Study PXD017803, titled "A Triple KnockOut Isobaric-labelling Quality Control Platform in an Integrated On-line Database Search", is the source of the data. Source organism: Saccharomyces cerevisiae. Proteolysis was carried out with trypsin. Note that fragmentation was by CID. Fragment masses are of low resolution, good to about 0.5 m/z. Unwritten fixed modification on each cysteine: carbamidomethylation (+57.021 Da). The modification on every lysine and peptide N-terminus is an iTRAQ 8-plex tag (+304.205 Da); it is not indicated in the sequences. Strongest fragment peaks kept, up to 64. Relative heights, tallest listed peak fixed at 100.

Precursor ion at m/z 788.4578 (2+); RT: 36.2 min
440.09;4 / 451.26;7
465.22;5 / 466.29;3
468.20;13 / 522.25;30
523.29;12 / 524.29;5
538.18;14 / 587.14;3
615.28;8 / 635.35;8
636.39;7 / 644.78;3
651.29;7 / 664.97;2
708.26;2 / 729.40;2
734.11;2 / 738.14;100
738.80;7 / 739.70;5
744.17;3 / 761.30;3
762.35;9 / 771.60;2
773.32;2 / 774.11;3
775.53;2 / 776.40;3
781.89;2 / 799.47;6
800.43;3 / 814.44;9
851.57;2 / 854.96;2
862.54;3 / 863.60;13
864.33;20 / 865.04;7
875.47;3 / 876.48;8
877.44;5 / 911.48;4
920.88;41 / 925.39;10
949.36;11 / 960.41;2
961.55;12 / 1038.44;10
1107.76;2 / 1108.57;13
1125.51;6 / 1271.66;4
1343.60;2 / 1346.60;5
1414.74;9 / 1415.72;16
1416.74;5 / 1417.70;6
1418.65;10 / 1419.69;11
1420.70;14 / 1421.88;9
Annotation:
- y2, 538.18
- b1, 468.20
- y6, 1108.57
- y5, 961.55
- b4, 925.39
- b5, 1038.44
- y4, 814.44
- b3, 762.35
- b2, 615.28
- y3, 651.29
- y1, 451.26
- b6, 1125.51
Putative IDs:
1) YFFYLSK (prob. 99%)
Modifications: only the fixed ones
Formula: C65[13C]14H114N14[15N]2O17
Calculated mass: 1574.8958 Da
Precursor mass error: +3.3 ppm
Bonds covered: 6 of 6
Source protein: 26S proteasome regulatory subunit RPN3 (RPN3, P40016)
Species: Saccharomyces cerevisiae
Observed mass: 1574.901 Da
Order not shown by the fragments: none